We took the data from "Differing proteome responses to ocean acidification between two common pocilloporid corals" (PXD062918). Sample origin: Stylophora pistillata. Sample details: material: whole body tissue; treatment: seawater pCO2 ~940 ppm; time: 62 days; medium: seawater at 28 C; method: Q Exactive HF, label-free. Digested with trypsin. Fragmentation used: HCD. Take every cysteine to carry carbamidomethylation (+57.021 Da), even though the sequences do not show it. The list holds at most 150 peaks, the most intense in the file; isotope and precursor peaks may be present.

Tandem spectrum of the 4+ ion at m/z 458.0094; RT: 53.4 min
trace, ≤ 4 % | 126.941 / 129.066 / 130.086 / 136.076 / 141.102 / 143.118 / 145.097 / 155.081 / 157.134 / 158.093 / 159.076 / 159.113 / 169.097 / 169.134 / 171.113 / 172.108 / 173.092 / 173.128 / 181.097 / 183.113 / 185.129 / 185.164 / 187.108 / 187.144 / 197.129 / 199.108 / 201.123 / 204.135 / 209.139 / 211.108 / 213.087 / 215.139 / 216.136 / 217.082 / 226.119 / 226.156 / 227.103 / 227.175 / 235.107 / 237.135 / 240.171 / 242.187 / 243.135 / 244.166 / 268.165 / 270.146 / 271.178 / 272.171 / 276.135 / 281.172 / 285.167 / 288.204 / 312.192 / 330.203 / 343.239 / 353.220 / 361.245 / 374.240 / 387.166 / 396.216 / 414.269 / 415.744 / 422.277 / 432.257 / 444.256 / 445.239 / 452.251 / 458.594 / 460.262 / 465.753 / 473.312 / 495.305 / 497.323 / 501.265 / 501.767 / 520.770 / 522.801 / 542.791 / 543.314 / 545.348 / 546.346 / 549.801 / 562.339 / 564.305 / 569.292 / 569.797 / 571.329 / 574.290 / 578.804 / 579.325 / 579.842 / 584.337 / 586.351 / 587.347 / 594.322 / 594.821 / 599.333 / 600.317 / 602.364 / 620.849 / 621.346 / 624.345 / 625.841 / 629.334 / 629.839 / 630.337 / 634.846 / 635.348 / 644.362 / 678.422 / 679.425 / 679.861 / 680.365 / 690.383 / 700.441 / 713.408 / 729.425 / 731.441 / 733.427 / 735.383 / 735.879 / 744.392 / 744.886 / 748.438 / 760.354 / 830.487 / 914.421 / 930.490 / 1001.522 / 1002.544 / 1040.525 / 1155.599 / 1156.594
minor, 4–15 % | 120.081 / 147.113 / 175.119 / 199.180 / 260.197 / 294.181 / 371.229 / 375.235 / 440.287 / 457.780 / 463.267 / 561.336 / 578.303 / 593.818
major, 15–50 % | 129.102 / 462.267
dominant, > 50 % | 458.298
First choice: LKKTDQTDAPGIVSSLR - 98%
Modified residues: none; Precursor error: +1.7 ppm; Share of listed intensity explained: 24%; Bond coverage: 11 of 16; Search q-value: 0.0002; From protein: Uncharacterized protein (M1SUN2); Taxon: Stylophora pistillata; Observed mass: 1828.008 Da; Order taken from the database: L1-K2, K3-D5, Q6-D8
Peak labels: y1-NH3 (158.09), y1 (175.12), internal APG (226.12), b2 (242.19), internal PGI (268.17), y2-NH3 (271.18), y5 2+ (281.17), b5-NH3 2+ (285.17), y2 (288.20), y3 (375.24), y4-H2O (444.26), y4-NH3 (445.24), y4 (462.27), y4 M+1 (463.27), b8 2+ (465.75), b9 2+ (501.27), b9 2+ M+1 (501.77), y5 (561.34), y5 M+1 (562.34), b11 2+ (578.30), b11 2+ M+1 (578.80), b5 (586.35), b12-H2O 2+ (625.84), b12 2+ (634.85), b12 2+ M+1 (635.35), y7 (731.44), b8 (930.49), b9 (1001.52), b11 (1155.60), b11 M+1 (1156.59)